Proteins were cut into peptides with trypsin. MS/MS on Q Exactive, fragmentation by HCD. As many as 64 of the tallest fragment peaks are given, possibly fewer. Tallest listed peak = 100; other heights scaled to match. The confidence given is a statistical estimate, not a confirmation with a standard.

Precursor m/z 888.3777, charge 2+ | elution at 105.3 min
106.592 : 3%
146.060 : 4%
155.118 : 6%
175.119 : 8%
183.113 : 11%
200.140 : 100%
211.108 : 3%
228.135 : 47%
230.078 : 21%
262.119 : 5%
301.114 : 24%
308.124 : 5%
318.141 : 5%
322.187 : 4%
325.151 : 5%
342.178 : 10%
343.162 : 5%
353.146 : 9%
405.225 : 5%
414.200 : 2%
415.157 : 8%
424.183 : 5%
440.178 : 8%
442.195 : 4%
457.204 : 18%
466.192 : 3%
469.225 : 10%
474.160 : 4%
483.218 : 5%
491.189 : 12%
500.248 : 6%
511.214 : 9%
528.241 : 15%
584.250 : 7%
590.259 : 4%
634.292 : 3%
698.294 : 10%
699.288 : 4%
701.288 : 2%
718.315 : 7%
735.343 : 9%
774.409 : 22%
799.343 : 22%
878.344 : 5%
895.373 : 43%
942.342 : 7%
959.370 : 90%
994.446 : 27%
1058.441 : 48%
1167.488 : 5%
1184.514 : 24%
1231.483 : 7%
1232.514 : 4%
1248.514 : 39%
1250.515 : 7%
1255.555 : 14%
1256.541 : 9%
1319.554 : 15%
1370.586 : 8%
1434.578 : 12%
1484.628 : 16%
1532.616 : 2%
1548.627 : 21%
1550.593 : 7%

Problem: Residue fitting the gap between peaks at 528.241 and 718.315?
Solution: The gap equals 190.074 and corresponds to tryptophan (W) with oxidation to kynurenine, which has a residue mass of 190.074.

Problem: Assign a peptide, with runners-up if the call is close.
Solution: NINDAW(+3.99)VC(+57.02)TNDM(+15.99)FR - strong

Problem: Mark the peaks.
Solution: y1 175.119; a2 200.140; b2-NH3 211.108; b2 228.135; int(ND) 230.078; int(AW(+3.99)) 262.119; int(NDA) 301.114; y2 322.187; b3-NH3 325.151; b3 342.178; int(IND) 343.162; y3-CH4SO 405.225; int(INDA) 414.200; b4-NH3 440.178; b4 457.204; y3 469.225; int(NDAW(+3.99)) 491.189; a5 500.248; b5-NH3 511.214; b5 528.241; y4 584.250; y5-CH4SO 634.292; y5 698.294; b6-NH3 701.288; b6 718.315; y6-CH4SO 735.343; y6 799.343; y7-CH4SO 895.373; y7-NH3 942.342; y7 959.370; y8-CH4SO 994.446; y8 1058.441; y9-CH4SO 1184.514; y9-NH3 1231.483; y9 1248.514; y10-CH4SO 1255.555; y10 1319.554; y11-CH4SO 1370.586; y11 1434.578; y12-CH4SO 1484.628; y12 1548.627

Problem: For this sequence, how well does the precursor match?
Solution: m/z (calc) = 888.3774; error = +0.3 ppm.

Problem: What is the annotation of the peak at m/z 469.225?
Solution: The m/z 469.225 peak is y3, meaning the last 3 residues (MFR), charge 1+.